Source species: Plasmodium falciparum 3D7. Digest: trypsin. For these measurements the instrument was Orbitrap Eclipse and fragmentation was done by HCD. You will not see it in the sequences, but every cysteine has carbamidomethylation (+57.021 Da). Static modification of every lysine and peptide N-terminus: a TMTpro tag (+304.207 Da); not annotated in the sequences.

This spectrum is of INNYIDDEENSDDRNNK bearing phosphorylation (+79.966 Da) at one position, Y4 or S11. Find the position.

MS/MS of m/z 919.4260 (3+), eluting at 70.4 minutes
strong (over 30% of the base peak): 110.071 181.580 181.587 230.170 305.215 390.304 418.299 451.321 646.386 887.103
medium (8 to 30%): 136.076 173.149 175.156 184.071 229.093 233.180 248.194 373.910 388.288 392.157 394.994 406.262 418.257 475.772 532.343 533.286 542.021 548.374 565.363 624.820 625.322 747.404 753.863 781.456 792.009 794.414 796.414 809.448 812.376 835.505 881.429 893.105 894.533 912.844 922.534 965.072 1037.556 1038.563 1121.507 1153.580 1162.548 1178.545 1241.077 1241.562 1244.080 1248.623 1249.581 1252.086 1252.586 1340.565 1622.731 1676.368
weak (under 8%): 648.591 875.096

Checked against b4 at 809.448, b5 at 922.534 and b6 at 1037.556: S11 fits, no fit for Y4. Localized to S11: INNYIDDEENS(ph)DDRNNK.

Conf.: 99%
Matched peaks: 136.076 is imm. Y, 305.215 is cleaved tag, 390.304 is a1, 392.157 is int NNY, 418.257 is y4^2, 418.299 is b1, 451.321 is y1, 475.772 is y5^2, 532.343 is b2, 533.286 is y6^2, 565.363 is y2, 624.820 is y8-98^2, 625.322 is y8-98^2+i, 646.386 is b3, 753.863 is y10-98^2, 781.456 is a4, 809.448 is b4, 835.505 is y4, 894.533 is a5, 922.534 is b5, 1037.556 is b6, 1248.623 is y8-98